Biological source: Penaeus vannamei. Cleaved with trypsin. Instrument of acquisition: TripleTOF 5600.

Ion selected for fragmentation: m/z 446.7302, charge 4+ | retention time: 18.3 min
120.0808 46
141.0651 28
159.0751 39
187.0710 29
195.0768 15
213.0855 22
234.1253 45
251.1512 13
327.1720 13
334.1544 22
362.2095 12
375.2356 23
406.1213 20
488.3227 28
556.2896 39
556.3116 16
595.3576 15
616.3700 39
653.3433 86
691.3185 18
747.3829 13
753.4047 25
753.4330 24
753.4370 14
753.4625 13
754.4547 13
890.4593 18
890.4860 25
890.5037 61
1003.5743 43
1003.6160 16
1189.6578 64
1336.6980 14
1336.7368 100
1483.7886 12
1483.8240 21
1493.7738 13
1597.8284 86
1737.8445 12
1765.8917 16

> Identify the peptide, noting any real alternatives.
GENFFWIHHQLTVR
Probability: 99%
Also possible: -

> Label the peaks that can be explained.
375.2356  y3
488.3227  y4
616.3700  y5
753.4370  y6
890.5037  y7
1003.5743  y8
1189.6578  y9
1336.7368  y10
1483.7886  y11
1597.8284  y12
187.0710  b2
159.0751  a2
251.1512  internal IH
334.1544  internal FW
120.0808  imm F

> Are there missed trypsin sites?
Zero missed sites.